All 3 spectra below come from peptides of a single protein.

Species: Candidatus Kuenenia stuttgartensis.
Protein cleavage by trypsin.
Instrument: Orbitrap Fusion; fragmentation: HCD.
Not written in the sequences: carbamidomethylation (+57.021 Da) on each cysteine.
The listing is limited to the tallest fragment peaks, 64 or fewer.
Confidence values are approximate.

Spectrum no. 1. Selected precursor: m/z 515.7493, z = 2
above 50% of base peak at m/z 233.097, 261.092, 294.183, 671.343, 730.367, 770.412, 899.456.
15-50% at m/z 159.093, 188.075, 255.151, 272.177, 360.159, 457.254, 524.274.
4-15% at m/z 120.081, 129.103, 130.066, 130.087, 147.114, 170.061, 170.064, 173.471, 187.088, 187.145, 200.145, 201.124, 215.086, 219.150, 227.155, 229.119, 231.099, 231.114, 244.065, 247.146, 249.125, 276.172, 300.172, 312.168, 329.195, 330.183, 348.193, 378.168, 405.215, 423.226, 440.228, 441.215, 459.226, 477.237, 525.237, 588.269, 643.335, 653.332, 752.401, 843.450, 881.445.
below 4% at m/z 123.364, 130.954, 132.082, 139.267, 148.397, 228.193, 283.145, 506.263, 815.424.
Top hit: MEVFTEFK - 99%
Marked peaks: y1 = 147.114, y2 = 294.183, y3 = 423.226, y4 = 524.274, y5 = 671.343, y6 = 770.412, y7 = 899.456, b2 = 261.092, b3 = 360.159, y1-18 = 129.103, y1-17 = 130.087, y2-18 = 276.172, y3-18 = 405.215, y4-18 = 506.263, y5-18 = 653.332, y6-18 = 752.401, y7-18 = 881.445, a2 = 233.097, int EV-28 = 201.124, int VF-28 = 219.150, int EV = 229.119, int TE = 231.099, int FT-18 = 231.114, int VF = 247.146, int FT = 249.125, int VFT-18 = 330.183, int VFT = 348.193, int FTE = 378.168, int EVFT = 477.237, int FTEF = 525.237, imm F = 120.081

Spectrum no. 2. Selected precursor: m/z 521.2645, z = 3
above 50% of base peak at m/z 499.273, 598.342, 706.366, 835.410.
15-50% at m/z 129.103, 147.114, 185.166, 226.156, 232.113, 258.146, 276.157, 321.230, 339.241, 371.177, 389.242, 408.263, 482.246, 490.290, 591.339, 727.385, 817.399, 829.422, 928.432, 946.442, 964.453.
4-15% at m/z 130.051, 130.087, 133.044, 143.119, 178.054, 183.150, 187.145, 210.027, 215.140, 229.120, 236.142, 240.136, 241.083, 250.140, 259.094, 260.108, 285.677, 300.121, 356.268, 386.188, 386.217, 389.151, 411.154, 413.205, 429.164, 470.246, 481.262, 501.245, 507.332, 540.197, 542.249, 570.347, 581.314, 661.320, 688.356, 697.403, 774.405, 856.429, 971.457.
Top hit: KPICVEEDTTIEK - 99%
Marked peaks: y1 = 147.114, y2 = 276.157, y3 = 389.242, y4 = 490.290, y5 = 591.339, y6 = 706.366, y7 = 835.410, y8 = 964.453, b2 = 226.156, b3 = 339.241, b4 = 499.273, b4^2+ = 250.140, b5 = 598.342, b6 = 727.385, b7 = 856.429, b8 = 971.457, y1-18 = 129.103, y1-17 = 130.087, y2-18 = 258.146, y6-18 = 688.356, y7-18 = 817.399, y8-18 = 946.442, b3-18 = 321.230, b4-18 = 481.262, b4-17 = 482.246, b5-17 = 581.314, a5 = 570.347, int TI-28 = 187.145, int TI = 215.140, int VE = 229.120, int CV-28 = 232.113, int EE-18 = 241.083, int EE = 259.094, int CV = 260.108, int PIC = 371.177, int CVE = 389.151, int PICV = 470.246, imm C(cam) = 133.044

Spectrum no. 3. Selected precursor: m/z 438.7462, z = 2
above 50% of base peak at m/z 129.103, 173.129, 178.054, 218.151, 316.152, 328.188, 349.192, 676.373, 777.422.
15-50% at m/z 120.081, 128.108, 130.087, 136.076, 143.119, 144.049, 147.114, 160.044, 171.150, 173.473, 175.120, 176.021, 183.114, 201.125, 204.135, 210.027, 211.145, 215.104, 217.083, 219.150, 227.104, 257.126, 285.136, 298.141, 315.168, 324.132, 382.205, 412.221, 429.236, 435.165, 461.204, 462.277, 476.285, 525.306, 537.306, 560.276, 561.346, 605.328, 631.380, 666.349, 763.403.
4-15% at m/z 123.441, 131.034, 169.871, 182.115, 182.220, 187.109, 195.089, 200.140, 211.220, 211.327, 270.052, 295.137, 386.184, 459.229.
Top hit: VTDVIMAK - 99%
Marked peaks: y1 = 147.114, y2 = 218.151, y3 = 349.192, y4 = 462.277, y5 = 561.346, y6 = 676.373, y7 = 777.422, b2 = 201.125, b3 = 316.152, y1-18 = 129.103, y1-17 = 130.087, y2-18 = 200.140, b2-18 = 183.114, b3-18 = 298.141, a2 = 173.129, int DVI = 328.188, int TDVI = 429.236, int DVIM = 459.229

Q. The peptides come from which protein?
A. Putative inosine-5'-monophosphate dehydrogenase related protein II (PAB2191, Q1Q1N9, Kuenenia stuttgartiensis).

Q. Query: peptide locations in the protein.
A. VTDVIMAK (2-9), KPICVEEDTTIEK (80-92), MEVFTEFK (144-151).

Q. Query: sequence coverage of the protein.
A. 29 of 165 residues; coverage 18%.